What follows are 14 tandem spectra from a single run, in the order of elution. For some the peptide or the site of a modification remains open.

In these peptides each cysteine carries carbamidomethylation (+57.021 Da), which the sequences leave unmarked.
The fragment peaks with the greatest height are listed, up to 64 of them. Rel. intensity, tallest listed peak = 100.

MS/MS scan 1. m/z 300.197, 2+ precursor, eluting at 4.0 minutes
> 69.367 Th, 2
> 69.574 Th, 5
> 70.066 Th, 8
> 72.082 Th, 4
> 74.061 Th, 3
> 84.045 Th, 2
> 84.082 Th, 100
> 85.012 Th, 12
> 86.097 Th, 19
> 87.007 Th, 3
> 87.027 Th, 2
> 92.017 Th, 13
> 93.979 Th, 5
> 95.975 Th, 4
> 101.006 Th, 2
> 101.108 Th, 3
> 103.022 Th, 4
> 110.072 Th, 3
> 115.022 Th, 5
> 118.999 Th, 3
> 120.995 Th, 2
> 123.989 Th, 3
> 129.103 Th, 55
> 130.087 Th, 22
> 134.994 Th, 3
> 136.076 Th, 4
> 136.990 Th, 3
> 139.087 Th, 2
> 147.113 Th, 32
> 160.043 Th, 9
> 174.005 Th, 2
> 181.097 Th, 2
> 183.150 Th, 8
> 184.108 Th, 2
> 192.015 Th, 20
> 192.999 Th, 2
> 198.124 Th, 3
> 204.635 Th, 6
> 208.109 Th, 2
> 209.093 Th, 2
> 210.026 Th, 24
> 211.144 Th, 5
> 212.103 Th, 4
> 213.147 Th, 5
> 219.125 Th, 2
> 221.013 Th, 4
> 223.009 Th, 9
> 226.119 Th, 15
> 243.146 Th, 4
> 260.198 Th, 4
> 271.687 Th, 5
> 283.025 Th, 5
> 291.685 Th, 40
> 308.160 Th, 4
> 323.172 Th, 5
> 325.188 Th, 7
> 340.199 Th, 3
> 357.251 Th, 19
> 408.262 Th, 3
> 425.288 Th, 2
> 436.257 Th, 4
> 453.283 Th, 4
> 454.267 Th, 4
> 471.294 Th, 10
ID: no reliable match

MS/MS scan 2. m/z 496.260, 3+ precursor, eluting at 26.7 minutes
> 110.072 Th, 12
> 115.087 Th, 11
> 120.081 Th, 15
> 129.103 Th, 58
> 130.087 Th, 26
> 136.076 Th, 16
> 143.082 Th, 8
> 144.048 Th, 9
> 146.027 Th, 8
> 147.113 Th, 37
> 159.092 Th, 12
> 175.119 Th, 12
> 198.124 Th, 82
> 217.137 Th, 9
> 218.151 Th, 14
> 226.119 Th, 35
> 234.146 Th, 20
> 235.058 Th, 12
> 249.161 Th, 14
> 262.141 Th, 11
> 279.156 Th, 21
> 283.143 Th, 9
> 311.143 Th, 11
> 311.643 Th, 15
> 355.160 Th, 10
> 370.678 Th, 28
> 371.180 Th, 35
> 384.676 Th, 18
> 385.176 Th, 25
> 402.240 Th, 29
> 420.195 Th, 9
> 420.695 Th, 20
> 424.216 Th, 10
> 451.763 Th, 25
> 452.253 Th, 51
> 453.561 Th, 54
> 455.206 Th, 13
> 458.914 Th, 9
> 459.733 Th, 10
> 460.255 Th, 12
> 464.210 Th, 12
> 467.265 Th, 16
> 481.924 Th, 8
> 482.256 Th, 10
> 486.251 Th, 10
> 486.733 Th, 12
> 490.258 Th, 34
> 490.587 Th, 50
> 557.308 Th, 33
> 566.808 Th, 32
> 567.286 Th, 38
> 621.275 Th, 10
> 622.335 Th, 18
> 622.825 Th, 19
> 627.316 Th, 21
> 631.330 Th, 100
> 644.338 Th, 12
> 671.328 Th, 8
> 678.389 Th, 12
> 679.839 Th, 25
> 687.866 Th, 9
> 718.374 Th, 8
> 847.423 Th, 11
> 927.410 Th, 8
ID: no peptide assigned

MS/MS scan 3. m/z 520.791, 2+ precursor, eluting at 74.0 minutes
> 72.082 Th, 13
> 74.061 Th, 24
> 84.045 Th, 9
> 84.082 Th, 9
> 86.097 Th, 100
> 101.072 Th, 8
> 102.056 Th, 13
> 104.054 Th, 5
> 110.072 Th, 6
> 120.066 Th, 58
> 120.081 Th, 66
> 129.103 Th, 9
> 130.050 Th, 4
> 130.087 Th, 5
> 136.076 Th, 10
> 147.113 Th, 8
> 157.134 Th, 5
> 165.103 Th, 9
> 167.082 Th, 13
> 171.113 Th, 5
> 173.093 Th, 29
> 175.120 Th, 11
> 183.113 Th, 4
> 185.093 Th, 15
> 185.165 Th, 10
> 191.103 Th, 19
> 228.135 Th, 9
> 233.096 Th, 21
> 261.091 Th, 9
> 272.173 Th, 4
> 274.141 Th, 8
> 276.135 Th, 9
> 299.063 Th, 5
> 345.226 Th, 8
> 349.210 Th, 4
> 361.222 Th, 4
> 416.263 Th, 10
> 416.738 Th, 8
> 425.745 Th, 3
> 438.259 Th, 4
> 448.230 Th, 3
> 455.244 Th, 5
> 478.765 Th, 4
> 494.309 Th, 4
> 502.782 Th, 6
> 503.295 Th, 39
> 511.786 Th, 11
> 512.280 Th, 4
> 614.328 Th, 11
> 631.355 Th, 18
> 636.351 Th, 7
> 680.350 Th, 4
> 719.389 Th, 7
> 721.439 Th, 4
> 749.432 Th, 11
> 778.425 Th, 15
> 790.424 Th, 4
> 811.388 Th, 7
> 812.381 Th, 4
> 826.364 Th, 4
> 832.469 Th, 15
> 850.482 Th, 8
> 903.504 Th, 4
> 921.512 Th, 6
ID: unassigned

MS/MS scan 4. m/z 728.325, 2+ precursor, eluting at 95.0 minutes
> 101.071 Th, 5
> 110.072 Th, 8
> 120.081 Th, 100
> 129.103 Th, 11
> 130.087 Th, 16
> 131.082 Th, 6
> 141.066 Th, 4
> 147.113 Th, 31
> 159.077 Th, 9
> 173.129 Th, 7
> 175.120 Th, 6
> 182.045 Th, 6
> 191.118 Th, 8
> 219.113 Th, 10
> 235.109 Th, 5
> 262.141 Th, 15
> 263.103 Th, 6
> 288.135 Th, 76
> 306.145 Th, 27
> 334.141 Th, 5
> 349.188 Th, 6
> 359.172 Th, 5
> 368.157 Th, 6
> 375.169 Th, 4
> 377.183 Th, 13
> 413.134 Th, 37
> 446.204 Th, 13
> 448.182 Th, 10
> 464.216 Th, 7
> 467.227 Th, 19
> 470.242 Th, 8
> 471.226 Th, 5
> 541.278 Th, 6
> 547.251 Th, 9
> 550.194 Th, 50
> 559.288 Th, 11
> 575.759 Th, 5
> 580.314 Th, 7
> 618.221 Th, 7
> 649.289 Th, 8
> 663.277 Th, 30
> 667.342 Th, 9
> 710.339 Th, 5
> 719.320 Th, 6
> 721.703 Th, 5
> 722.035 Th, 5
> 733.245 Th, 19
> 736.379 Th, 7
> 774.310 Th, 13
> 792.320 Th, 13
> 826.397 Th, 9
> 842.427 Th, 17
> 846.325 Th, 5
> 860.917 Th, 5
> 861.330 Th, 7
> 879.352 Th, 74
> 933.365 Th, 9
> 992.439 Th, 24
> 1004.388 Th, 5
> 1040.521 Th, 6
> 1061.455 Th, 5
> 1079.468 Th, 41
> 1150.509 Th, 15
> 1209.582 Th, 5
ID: no peptide assigned

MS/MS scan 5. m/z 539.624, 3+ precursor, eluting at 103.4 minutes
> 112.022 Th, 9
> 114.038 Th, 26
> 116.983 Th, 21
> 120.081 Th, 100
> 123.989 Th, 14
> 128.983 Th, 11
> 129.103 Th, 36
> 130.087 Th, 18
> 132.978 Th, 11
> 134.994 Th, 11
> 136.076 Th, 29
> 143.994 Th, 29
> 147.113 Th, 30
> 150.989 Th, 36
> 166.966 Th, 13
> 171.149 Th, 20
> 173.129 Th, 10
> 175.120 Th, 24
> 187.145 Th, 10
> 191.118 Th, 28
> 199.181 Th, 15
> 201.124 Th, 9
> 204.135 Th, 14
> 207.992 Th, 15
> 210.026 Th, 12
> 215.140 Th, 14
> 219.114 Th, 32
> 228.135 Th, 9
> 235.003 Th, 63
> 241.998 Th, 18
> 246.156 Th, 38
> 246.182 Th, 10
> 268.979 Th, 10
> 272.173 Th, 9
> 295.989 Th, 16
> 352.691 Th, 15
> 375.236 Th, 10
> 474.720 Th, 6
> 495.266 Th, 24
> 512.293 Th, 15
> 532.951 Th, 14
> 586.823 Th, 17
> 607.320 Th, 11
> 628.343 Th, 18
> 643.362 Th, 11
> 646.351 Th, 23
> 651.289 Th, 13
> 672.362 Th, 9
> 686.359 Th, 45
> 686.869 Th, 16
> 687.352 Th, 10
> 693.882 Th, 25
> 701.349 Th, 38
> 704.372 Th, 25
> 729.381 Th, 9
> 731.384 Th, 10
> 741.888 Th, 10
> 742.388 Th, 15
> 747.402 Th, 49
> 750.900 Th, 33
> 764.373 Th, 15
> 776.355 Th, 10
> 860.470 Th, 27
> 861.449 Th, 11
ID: VVSARDVERMVEAR
Estimated confidence: long shot, 30%
Matched peaks:
* 686.359 = b12^2
* 246.156 = y2
* 701.349 = y12-17^2
* 495.266 = y8^2
* 175.120 = y1
* 171.149 = a2
* 628.343 = b6

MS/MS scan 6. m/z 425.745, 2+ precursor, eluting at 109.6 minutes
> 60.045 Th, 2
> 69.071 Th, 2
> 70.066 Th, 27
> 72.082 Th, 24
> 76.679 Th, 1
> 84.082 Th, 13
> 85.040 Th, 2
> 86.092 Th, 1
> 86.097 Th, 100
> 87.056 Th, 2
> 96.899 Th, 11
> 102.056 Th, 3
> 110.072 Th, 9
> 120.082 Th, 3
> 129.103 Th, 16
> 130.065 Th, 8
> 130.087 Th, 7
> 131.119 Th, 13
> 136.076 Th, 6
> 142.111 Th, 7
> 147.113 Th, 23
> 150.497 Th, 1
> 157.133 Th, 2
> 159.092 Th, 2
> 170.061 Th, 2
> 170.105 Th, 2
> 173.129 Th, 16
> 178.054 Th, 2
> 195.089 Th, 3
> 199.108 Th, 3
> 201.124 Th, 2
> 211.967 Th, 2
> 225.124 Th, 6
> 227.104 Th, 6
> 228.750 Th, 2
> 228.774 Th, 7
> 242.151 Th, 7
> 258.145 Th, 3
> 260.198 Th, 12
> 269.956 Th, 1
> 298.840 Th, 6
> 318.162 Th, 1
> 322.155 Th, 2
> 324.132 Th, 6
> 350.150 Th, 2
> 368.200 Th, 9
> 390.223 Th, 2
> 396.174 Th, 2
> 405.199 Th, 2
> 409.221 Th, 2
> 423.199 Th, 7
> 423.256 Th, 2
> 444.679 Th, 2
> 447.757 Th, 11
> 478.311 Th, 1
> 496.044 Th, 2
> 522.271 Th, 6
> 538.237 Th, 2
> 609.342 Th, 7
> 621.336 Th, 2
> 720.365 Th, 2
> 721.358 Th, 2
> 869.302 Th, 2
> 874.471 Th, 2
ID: QIMAFLK
Estimated confidence: toss-up, 45%
Matched peaks:
* 86.097 = L/I immonium
* 147.113 = y1
* 129.103 = y1-18
* 84.082 = K-17 immonium
* 260.198 = y2
* 130.087 = y1-17
* 609.342 = y5
* 242.151 = b2
* 225.124 = b2-17
* 120.082 = F immonium
* 478.311 = y4

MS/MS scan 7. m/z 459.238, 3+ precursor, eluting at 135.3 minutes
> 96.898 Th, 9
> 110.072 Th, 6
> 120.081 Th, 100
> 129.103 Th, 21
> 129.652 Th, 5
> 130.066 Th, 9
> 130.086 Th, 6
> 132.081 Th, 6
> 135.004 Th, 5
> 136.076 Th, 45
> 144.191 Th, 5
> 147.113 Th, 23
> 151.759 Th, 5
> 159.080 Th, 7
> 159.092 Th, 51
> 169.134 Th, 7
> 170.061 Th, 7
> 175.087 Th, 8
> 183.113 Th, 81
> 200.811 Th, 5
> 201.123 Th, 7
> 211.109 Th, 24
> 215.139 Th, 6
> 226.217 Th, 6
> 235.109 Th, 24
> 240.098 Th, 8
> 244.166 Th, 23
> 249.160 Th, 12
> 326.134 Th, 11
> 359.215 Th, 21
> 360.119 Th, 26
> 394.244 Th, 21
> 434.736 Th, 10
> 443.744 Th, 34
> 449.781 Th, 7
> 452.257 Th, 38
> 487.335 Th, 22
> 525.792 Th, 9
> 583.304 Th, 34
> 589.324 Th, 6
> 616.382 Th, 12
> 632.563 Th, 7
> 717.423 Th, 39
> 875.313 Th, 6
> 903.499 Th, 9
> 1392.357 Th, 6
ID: no confident match

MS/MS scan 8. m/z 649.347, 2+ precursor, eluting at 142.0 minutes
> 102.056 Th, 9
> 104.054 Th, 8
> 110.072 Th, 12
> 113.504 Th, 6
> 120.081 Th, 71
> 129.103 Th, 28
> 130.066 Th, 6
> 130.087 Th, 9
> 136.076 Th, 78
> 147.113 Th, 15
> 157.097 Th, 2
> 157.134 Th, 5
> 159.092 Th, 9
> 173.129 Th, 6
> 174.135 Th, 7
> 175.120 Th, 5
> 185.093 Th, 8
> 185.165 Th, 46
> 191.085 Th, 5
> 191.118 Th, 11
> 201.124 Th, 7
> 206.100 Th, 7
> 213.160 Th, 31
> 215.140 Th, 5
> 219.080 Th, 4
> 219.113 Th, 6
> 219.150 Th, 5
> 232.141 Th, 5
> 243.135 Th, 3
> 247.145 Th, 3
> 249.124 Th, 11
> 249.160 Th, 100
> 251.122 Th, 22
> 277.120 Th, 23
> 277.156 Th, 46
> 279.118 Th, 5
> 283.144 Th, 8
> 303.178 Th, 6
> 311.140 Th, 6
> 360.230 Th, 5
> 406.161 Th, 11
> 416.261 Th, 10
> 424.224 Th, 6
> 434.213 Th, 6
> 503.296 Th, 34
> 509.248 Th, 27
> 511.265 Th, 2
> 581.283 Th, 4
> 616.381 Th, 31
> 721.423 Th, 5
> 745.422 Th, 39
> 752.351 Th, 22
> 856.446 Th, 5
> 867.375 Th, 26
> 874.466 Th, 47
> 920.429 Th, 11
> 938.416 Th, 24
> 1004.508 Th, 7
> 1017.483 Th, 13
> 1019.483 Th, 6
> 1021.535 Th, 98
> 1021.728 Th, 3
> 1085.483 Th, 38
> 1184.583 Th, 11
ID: no reliable match

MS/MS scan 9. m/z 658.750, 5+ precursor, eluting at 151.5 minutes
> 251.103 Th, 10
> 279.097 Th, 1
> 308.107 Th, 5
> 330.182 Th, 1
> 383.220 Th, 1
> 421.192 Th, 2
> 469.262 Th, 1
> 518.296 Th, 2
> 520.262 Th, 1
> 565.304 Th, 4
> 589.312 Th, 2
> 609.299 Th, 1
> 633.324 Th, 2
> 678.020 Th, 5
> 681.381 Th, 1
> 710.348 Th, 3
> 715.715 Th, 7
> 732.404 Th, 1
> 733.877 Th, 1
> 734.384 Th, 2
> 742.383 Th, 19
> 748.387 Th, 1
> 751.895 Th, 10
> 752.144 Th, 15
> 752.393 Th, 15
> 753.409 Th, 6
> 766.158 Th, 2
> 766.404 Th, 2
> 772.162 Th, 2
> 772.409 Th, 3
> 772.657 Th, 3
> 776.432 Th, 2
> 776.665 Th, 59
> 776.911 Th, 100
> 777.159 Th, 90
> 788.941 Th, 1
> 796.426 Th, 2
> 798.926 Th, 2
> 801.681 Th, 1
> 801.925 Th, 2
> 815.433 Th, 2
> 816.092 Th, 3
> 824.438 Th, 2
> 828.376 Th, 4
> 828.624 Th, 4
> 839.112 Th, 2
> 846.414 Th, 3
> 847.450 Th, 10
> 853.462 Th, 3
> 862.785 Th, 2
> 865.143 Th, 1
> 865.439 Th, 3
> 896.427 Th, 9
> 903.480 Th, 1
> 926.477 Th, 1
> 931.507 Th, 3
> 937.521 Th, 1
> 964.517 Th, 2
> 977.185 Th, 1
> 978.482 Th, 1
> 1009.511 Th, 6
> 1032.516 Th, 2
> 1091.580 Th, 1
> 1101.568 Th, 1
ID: no confident match

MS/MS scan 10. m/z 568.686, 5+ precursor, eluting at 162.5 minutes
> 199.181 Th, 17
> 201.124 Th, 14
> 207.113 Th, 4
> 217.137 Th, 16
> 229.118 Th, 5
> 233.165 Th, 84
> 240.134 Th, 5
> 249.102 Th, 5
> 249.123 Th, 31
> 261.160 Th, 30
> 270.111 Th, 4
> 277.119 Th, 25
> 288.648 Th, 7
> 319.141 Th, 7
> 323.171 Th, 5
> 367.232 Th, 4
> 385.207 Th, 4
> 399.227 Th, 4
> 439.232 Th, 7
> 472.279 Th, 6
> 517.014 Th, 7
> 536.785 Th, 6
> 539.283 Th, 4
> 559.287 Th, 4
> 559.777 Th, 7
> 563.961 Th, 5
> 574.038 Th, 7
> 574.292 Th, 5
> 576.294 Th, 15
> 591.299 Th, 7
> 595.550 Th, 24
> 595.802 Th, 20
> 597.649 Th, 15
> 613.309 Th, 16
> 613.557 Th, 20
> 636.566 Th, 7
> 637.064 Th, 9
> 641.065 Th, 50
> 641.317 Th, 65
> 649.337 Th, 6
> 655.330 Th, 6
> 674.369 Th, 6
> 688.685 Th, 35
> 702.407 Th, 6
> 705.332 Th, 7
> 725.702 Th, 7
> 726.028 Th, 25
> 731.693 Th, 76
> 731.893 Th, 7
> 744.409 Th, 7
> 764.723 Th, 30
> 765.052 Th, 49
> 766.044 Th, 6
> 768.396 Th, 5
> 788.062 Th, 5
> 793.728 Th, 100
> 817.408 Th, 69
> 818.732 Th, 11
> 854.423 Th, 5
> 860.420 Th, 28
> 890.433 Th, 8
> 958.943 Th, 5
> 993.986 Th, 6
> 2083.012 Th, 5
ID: LFEASVETGDRVWRMPLFEHYTR
Estimated confidence: very likely, 95%
Elemental formula: C129H191N35O36S
Organism: Mus musculus
Matched peaks:
* 793.728 = y19^3
* 233.165 = a2
* 731.693 = y17^3
* 817.408 = y20^3
* 765.052 = y18^3+i
* 688.685 = y16^3
* 249.123 = int FE-28
* 764.723 = y18^3
* 261.160 = b2
* 860.420 = y21^3
* 277.119 = int FE
* 597.649 = y13^3
* 576.294 = y4
* 201.124 = int VE-28
* 705.332 = y5
* 288.648 = y4^2
* 439.232 = y3
* 768.396 = y11^2
* 229.118 = int VE

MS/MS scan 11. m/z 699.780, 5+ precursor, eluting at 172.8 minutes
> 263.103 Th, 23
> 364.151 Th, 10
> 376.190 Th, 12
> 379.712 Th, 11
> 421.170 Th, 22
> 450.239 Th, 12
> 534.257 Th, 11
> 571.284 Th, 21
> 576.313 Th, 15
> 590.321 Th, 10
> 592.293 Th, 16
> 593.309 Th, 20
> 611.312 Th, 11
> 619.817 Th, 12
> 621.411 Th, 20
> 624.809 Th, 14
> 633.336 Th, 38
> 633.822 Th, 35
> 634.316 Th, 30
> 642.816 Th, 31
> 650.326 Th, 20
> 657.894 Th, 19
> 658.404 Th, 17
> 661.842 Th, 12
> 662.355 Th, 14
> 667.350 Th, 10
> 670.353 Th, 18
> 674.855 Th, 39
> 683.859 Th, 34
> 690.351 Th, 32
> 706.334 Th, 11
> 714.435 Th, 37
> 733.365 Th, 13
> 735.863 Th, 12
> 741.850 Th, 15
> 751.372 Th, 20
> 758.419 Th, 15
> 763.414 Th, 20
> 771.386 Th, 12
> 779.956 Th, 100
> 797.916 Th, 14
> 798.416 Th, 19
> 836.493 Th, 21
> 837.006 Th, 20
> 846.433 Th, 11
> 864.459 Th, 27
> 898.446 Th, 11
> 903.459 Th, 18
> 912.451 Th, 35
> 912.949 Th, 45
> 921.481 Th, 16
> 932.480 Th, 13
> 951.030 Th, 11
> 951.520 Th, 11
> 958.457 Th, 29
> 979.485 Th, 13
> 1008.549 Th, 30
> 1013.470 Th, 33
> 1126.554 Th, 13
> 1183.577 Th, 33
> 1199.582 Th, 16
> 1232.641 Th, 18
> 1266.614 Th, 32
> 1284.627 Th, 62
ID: no reliable match

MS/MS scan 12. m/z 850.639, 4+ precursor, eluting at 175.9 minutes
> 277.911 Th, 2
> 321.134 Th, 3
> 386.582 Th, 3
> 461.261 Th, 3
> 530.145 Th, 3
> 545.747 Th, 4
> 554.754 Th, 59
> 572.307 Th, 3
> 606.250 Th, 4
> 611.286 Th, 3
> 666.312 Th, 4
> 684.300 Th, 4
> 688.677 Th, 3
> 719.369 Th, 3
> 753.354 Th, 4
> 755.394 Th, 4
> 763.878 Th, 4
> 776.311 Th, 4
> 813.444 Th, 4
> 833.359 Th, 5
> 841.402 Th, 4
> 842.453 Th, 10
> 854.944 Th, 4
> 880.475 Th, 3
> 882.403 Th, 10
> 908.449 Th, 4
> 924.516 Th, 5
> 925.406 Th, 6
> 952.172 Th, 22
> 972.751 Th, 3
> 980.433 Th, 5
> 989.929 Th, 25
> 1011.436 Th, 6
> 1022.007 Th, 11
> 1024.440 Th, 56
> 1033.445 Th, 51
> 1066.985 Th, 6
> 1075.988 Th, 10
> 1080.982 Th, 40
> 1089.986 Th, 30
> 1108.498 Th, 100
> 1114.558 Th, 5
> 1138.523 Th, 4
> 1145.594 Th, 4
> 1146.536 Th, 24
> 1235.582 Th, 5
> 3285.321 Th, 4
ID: unknown

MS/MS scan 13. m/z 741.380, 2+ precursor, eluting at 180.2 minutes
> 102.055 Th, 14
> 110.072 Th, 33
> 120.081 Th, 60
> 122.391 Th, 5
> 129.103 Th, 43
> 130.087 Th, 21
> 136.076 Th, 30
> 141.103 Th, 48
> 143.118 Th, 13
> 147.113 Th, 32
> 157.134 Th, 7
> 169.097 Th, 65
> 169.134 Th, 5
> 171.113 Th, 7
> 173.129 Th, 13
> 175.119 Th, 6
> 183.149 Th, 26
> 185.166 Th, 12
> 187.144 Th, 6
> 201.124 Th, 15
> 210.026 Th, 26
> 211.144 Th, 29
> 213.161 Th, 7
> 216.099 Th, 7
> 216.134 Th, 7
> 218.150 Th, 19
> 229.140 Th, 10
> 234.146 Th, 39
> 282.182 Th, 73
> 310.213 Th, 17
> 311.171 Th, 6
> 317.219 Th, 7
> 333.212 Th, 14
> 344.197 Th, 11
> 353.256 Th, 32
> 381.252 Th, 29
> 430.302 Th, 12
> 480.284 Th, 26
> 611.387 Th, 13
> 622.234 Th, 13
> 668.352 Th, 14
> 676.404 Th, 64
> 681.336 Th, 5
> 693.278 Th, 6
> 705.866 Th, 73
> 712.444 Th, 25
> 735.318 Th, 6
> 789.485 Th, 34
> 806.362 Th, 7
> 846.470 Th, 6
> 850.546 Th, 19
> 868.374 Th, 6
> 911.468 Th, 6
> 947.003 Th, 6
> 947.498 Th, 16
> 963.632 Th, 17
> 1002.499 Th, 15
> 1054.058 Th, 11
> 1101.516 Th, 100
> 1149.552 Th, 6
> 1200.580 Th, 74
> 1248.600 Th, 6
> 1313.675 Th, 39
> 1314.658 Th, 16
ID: no confident match

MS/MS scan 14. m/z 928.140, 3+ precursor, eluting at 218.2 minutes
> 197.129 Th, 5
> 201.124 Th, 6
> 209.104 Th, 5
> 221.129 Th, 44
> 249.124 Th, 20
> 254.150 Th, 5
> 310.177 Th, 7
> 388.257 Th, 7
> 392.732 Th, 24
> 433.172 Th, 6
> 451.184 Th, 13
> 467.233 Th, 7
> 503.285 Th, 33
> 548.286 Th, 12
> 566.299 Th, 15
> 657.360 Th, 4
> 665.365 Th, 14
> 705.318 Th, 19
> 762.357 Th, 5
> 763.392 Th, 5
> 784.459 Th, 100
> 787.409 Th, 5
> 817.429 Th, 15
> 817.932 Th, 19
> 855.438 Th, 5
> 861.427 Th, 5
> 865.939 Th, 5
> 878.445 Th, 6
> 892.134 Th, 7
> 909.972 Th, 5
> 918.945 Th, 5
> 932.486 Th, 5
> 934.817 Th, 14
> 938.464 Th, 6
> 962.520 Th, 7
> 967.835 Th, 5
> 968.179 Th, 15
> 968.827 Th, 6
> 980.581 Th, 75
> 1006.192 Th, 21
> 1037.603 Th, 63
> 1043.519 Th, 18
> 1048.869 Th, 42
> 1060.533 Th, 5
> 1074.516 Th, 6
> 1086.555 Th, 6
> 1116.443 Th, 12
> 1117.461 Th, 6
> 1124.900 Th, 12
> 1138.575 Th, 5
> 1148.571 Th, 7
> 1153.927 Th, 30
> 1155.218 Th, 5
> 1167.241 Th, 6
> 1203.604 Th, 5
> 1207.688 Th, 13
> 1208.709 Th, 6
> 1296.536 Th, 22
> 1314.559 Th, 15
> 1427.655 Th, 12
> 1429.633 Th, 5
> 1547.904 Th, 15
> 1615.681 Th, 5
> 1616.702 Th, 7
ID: no reliable match

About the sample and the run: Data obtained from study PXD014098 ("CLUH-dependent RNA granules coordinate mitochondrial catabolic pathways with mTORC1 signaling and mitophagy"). Sample organism: Mus musculus. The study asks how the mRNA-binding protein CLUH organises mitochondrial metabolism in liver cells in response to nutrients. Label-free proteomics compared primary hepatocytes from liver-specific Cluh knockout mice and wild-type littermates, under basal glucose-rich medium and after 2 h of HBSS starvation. Conditions of this sample: material: primary hepatocytes; genotype: liver-specific Cluh knockout. Digestion: trypsin. For these measurements the instrument was Q Exactive and fragmentation was done by HCD.